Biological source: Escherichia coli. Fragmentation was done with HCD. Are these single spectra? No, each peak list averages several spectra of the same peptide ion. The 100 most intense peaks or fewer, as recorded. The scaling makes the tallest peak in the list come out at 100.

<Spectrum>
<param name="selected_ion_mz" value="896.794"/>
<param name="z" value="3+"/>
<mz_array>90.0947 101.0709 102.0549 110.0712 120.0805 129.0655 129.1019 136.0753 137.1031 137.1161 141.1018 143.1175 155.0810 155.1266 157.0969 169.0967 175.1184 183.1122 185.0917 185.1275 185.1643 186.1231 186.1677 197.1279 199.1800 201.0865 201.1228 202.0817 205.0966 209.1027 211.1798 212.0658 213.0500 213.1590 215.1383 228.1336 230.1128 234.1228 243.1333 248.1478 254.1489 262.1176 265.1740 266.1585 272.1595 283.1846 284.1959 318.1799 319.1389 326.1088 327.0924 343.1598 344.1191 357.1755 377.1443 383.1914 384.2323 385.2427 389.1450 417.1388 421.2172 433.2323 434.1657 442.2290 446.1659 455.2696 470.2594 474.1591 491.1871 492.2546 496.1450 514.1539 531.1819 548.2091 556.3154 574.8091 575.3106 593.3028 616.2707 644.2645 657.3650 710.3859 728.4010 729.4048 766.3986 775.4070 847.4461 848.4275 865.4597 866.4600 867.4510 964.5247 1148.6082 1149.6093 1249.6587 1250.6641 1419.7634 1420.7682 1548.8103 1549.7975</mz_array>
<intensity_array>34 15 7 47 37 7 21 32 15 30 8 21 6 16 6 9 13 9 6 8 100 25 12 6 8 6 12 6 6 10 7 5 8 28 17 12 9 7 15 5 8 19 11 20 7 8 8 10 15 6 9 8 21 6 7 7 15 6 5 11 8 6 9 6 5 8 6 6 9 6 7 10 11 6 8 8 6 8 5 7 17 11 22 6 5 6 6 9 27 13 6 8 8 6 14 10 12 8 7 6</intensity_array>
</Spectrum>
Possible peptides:
* VINDNFGIIEGLM[Carbamidomethyl]TTVH[Carbamidomethyl]ATTATQK (40%)
* VINDNFGIIE[Carbamidomethyl]GLM[Carbamidomethyl]TTVHATTATQK (5%)
* VINDNFGIIEGLM[Carbamidomethyl]TTVHATTATQK[Carbamidomethyl] (5%)
Assigned peaks for the leading candidate:
mz,ion
185.1643,a2+
110.0712,H immonium
120.0805,F immonium
213.1590,b2+
129.1019,y1-H2O+
101.0709,Q immonium
186.1677,a2+ M+1
1148.6082,b21-NH3++
102.0549,E immonium
442.2290,b4+